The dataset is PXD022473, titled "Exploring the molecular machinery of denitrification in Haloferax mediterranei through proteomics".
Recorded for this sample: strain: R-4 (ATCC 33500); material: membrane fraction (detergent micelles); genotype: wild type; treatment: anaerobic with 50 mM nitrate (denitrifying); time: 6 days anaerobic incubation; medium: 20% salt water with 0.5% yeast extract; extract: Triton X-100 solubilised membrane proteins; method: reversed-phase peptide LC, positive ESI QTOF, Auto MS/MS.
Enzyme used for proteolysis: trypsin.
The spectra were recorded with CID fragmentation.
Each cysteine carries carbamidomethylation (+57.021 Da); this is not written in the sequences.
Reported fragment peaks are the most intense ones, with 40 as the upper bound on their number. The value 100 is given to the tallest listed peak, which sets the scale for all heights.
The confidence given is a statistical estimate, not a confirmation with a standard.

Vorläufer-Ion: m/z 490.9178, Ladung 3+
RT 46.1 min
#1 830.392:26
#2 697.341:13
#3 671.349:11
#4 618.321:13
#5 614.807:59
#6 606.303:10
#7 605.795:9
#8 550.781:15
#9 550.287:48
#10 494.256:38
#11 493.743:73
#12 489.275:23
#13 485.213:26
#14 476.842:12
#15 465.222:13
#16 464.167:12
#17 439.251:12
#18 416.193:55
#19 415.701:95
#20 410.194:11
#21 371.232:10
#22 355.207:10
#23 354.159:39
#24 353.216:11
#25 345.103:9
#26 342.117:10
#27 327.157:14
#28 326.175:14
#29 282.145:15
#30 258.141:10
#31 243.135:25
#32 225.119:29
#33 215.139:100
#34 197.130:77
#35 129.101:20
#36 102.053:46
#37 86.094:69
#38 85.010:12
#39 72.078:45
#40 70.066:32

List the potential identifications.
EIEIGVPDEEGRK
Estimated probability: 99%

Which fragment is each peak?
70.07	immonium P
86.09	immonium L/I
102.05	a1+
129.10	y1-H2O+
215.14	a2+
225.12	b2-H2O+
243.14	b2+
415.70	y7++
489.28	y4+
493.74	y9++
550.29	y10++
614.81	y11++
618.32	y5+
671.35	y12++
830.39	y7+